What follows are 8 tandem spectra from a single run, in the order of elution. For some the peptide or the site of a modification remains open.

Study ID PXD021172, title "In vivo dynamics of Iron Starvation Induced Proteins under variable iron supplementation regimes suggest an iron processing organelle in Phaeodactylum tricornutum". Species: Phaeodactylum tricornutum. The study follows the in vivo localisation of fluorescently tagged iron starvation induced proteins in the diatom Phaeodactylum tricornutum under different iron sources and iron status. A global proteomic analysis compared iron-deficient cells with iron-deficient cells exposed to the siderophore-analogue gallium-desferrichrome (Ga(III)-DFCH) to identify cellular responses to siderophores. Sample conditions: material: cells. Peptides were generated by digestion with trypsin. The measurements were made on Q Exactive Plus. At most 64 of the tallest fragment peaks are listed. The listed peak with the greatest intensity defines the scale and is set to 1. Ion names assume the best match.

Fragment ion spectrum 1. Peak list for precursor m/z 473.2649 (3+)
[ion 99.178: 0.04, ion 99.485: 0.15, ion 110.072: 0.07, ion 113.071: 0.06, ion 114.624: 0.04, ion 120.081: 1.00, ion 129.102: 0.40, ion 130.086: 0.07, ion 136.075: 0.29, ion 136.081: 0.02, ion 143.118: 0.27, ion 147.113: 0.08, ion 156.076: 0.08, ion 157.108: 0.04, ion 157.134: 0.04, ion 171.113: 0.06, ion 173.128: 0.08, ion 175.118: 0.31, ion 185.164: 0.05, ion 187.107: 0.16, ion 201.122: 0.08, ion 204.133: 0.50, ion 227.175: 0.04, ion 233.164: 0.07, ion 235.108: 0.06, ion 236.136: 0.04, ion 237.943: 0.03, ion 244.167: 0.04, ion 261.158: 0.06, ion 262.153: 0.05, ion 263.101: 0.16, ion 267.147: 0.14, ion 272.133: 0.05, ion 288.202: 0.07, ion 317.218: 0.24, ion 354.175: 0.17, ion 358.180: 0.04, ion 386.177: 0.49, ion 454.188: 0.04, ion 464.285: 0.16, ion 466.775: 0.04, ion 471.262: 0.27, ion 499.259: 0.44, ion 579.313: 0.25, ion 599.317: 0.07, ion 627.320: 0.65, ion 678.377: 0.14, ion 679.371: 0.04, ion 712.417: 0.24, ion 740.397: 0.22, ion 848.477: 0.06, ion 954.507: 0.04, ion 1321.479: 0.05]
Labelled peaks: no ion series assigned
Peptide: none found

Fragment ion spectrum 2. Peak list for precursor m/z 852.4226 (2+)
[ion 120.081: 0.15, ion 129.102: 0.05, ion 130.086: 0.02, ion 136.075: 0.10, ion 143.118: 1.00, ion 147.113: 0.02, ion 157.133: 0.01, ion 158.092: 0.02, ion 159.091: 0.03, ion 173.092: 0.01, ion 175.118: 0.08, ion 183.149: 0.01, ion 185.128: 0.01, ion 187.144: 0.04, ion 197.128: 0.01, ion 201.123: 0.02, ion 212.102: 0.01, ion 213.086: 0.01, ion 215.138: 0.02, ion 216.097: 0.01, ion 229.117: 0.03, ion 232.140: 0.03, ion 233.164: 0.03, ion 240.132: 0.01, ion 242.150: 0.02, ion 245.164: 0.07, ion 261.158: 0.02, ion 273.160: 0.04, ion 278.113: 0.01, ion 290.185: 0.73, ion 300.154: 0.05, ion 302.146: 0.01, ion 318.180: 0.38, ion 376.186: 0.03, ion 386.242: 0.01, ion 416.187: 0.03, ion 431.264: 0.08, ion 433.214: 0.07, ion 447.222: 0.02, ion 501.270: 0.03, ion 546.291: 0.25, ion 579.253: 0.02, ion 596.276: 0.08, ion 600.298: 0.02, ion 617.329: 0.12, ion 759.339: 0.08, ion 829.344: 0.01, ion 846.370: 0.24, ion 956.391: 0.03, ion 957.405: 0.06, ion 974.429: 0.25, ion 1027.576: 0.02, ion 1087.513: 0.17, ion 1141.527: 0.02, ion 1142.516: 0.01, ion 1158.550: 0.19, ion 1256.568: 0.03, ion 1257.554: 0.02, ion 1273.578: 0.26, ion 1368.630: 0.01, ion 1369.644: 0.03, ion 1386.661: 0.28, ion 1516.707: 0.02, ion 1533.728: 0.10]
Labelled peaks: immonium F = 120.081 | immonium Y = 136.075 | a1 = 143.118 | internal-AL-CO = 157.133 | y1-NH3 = 158.092 | y1 = 175.118 | internal-AL = 185.128 | internal-LD-CO = 201.123 | internal-QS = 216.097 | internal-LD = 229.117 | y2 = 232.140 | internal-FL-CO = 233.164 | internal-LQ = 242.150 | internal-FL = 261.158 | internal-YN = 278.113 | a2 = 290.185 | internal-LDA = 300.154 | y3-NH3 = 302.146 | b2 = 318.180 | internal-FLD = 376.186 | y4-NH3 = 416.187 | b3 = 431.264 | y4 = 433.214 | internal-FLDA = 447.222 | b4 = 546.291 | y5-NH3 = 579.253 | y5 = 596.276 | b5 = 617.329 | y6 = 759.339 | y7-NH3 = 829.344 | y7 = 846.370 | y8-NH3 = 957.405 | y8 = 974.429 | y9 = 1087.513 | y10-NH3 = 1141.527 | y10 = 1158.550 | y11 = 1273.578 | y12-NH3 = 1369.644 | y12 = 1386.661 | y13-NH3 = 1516.707 | y13 = 1533.728
Peptide: [+57.0215]-IFLDALQSYYNSGR
Probability: 0.85
Alternatives: none of these 0.15

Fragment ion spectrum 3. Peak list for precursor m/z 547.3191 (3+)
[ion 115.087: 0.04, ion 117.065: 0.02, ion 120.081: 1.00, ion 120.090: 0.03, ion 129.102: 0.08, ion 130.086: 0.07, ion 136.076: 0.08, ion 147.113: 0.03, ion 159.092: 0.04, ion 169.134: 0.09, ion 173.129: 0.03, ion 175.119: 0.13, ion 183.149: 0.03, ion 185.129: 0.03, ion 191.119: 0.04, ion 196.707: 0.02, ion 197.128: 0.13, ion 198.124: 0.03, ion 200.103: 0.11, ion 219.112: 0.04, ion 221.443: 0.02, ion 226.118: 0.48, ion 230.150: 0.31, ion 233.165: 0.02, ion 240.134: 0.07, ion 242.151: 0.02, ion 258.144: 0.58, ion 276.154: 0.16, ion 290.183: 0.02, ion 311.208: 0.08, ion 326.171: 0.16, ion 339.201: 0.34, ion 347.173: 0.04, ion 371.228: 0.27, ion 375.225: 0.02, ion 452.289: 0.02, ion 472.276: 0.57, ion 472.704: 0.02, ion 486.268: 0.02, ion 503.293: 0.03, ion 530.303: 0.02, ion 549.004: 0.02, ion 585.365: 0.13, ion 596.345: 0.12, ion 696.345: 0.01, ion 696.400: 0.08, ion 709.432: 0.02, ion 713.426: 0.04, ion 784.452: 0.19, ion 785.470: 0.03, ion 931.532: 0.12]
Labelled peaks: a1 = 117.065 | immonium F = 120.081 | y1-H2O = 129.102 | y1-NH3 = 130.086 | y1 = 147.113 | internal-PV-CO = 169.134 | internal-FA-CO = 191.119 | internal-PV = 197.128 | internal-PQ-CO = 198.124 | internal-AQ = 200.103 | internal-FA = 219.112 | internal-PQ = 226.118 | a2 = 230.150 | b2-H2O = 240.134 | internal-QI = 242.151 | b2 = 258.144 | y2 = 276.154 | internal-PVE = 326.171 | internal-LPQ = 339.201 | internal-FAQ = 347.173 | b3 = 371.228 | y3 = 375.225 | internal-LLPQ = 452.289 | y4 = 472.276 | y5 = 585.365 | b5 = 596.345 | y6-NH3 = 696.400 | b6 = 709.432 | y6 = 713.426 | y7 = 784.452 | y8 = 931.532
Peptide: [+57.0215]-SLLPQIFAQLPVEK
Probability: 0.75
Alternatives: none of these 0.25

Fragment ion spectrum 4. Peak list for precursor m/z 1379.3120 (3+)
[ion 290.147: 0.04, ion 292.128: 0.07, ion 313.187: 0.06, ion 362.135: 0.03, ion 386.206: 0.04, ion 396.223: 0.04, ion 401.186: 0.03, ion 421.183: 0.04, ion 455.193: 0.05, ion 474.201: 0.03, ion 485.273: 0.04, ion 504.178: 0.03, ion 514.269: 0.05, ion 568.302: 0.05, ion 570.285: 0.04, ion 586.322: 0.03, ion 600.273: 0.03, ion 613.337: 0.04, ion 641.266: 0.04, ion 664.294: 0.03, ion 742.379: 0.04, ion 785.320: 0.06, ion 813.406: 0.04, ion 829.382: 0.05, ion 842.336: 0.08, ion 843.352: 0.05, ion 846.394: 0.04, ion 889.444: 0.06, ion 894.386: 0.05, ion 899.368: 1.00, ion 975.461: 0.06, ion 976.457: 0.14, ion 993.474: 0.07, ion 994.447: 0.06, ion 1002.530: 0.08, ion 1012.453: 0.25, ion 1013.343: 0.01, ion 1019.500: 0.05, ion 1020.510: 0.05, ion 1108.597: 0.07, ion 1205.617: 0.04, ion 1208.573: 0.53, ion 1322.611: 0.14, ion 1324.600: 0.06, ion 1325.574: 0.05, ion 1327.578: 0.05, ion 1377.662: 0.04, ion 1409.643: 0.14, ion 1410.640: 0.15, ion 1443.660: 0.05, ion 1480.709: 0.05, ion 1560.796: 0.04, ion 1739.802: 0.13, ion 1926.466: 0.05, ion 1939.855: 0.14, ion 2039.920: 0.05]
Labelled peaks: y2 = 290.147 | internal-YQ = 292.128 | b3 = 313.187 | internal-TME = 362.135 | internal-VNTA = 386.206 | b4-H2O = 396.223 | internal-PMTA = 401.186 | y3 = 421.183 | b5 = 485.273 | internal-PMTAL = 514.269 | b6-H2O = 568.302 | b6 = 586.322 | internal-PMTALV = 613.337 | y5 = 641.266 | y7 = 785.320 | b8-NH3 = 829.382 | y8 = 842.336 | b8 = 846.394 | y9 = 899.368 | b9-H2O = 975.461 | b9-NH3 = 976.457 | b9 = 993.474 | y10-H2O = 994.447 | y10 = 1012.453 | y12 = 1208.573 | b12 = 1322.611 | y14 = 1409.643 | y14 isotope = 1410.640 | y15 = 1480.709 | y20 = 1939.855
Peptide: VVNTATMEFPMTALVEAYQVSNGNSASNPVIGGGSGYMDR isolated at M+1
Probability: 0.85
Alternatives: none of these 0.15

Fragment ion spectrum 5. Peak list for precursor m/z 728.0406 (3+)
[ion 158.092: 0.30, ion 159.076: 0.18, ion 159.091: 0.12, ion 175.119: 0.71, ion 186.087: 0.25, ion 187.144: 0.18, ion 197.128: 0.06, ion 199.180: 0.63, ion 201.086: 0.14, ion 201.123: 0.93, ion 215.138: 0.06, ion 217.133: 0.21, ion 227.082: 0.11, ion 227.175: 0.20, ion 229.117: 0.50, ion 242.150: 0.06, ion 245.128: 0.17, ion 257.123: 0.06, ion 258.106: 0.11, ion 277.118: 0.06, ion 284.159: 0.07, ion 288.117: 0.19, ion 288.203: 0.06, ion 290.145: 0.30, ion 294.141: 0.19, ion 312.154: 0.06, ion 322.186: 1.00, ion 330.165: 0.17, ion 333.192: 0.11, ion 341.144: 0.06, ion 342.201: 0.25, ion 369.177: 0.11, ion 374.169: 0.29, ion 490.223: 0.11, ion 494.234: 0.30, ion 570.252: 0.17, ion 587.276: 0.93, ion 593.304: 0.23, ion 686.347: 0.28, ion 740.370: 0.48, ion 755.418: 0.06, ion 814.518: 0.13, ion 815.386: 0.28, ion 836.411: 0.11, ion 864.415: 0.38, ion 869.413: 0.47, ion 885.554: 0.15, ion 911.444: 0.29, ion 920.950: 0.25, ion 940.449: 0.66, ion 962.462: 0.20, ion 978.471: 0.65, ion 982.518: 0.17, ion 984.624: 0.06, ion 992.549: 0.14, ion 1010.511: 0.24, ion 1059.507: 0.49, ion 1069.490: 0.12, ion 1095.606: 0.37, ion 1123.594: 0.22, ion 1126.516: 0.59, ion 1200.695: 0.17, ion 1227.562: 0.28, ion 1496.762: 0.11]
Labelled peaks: y1-NH3 = 158.092 | internal-GT = 159.076 | y1 = 175.119 | internal-VP = 197.128 | a2 = 199.180 | internal-AE = 201.086 | internal-ID-CO = 201.123 | internal-PF-CO = 217.133 | b2 = 227.175 | internal-ID = 229.117 | internal-PF = 245.128 | internal-FE = 277.118 | y2 = 290.145 | y5++ = 294.141 | b3 = 342.201 | internal-PFE = 374.169 | y4 = 490.223 | y5-NH3 = 570.252 | y5 = 587.276 | y6 = 686.347 | y7 = 815.386 | y15++ = 864.415 | b8 = 911.444 | y16++ = 920.950 | y8 = 962.462 | y17++ = 978.471 | a9 = 982.518 | b9 = 1010.511 | y9 = 1059.507 | a10 = 1095.606 | b10 = 1123.594 | b13 = 1496.762
Peptide: LIDLGTFEVIPFEVPAEDR and a sodium ion in place of a proton (+21.982 Da), position not fixed by the fragments
Probability: 0.90

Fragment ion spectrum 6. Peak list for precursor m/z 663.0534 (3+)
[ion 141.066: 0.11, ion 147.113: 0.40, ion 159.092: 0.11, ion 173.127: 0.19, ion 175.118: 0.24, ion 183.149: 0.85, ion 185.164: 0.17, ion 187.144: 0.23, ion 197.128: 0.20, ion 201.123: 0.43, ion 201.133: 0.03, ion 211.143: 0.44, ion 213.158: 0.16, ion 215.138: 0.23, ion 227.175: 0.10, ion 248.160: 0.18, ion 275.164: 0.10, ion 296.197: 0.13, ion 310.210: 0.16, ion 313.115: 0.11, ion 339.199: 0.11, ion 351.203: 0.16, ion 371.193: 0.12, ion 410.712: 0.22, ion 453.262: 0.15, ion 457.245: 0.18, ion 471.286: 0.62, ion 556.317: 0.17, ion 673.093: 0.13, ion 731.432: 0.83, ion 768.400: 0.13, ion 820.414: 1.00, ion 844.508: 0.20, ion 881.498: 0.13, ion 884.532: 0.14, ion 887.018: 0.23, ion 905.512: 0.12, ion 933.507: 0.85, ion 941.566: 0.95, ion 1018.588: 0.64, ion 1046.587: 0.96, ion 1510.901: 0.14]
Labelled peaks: y1 = 147.113 | internal-LP-CO = 183.149 | internal-LV-CO = 185.164 | a2 = 187.144 | b2-H2O = 197.128 | internal-LP = 211.143 | internal-LV = 213.158 | b2 = 215.138 | internal-LL = 227.175 | y2 = 248.160 | b3-H2O = 310.210 | internal-LEQ = 371.193 | y8++ = 471.286 | y6 = 731.432 | b7 = 820.414 | y7 = 844.508 | y15++ = 887.018 | a8 = 905.512 | b8 = 933.507 | y8 = 941.566 | a9 = 1018.588 | b9 = 1046.587
Peptide: ITLVQQDLLPILEQITK and a sodium ion in place of a proton (+21.982 Da), position not fixed by the fragments
Probability: 0.90

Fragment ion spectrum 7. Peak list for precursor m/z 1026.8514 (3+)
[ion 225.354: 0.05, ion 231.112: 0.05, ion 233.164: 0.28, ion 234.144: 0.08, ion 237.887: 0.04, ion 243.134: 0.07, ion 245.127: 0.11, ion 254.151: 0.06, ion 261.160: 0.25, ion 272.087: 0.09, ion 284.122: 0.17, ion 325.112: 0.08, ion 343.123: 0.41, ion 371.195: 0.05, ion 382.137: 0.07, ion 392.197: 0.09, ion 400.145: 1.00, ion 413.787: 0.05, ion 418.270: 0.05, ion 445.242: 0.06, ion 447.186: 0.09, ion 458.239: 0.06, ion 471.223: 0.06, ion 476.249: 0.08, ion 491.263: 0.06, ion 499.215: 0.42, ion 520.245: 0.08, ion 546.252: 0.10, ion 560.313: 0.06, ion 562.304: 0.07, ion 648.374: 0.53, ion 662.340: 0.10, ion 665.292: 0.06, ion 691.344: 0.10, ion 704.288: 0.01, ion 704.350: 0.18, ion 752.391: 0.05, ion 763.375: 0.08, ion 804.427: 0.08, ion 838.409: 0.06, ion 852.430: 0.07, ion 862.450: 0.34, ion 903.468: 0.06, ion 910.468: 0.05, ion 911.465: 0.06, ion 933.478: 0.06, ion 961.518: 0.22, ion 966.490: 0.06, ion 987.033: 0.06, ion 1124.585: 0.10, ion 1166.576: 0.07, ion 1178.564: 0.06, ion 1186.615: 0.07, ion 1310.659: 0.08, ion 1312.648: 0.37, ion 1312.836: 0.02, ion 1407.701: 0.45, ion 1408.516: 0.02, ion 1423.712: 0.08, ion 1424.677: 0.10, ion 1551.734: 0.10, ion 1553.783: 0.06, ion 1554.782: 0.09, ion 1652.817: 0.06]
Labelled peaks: a2 = 233.164 | b2 = 261.160 | internal-PGE = 284.122 | internal-PFF = 392.197 | internal-PGEY = 447.186 | b4-H2O = 458.239 | b4 = 476.249 | internal-PFFV = 491.263 | internal-PGEYV = 546.252 | internal-PFFVA = 562.304 | y5 = 662.340 | internal-PFFVAE = 691.344 | y12++ = 704.350 | y7 = 862.450 | y8 = 961.518 | b8 = 966.490 | y9 = 1124.585 | b10 = 1166.576 | y11 = 1310.659 | y12 = 1407.701 | y14 = 1551.734 | y15 = 1652.817
Peptide: FLSQPFFVAEIFTGSPGEYVSLED[+57.0215]TIK
Probability: 0.15
Alternatives: FLSQPFFVAEIFTGSPGEYVSLE[+57.0215]DTIK 0.15; none of these 0.70

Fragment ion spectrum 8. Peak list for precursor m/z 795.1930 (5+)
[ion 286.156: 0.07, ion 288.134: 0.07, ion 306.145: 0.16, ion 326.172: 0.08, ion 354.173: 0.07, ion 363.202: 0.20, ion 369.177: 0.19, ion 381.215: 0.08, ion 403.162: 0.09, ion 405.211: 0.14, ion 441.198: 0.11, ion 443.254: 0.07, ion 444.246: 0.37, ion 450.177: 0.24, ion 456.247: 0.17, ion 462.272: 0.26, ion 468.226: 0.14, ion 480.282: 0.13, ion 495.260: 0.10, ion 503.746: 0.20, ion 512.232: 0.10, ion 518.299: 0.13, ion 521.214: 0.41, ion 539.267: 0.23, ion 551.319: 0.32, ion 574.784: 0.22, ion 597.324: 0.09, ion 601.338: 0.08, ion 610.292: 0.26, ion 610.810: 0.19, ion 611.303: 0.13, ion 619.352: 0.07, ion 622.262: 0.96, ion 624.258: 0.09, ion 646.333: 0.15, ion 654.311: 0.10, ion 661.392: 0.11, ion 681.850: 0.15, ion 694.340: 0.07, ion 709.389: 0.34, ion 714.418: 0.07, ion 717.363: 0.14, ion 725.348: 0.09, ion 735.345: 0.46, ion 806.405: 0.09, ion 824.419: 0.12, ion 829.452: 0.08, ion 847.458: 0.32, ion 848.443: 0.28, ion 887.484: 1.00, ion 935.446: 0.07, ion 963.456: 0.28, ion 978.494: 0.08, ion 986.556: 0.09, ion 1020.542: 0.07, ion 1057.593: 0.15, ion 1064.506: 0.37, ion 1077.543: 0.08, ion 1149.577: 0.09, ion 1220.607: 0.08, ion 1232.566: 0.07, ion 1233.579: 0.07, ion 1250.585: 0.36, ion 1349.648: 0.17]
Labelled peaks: internal-PVE = 326.172 | internal-GVDP = 369.177 | internal-WTD = 403.162 | internal-DPVE = 441.198 | internal-TDLL = 443.254 | y3 = 450.177 | internal-PQP[+15.9949]GV = 495.260 | y4 = 521.214 | y5 = 622.262 | b7 = 709.389 | y6 = 735.345 | b8-H2O = 806.405 | b8 = 824.419 | y8 = 963.456 | b10 = 1020.542 | y9 = 1064.506 | b11 = 1149.577 | b12 = 1220.607 | y10-H2O = 1232.566 | y10-H2O isotope = 1233.579 | y10 = 1250.585 | y11 = 1349.648
Peptide: ITPQP[+15.9949]GVDPVEAAAAVAGESSTATWTVVWTDLLTAC[+57.0215]DR
Probability: 0.20
Alternatives: ITP[+15.9949]QPGVDPVEAAAAVAGESSTATWTVVWTDLLTAC[+57.0215]DR 0.20; none of these 0.60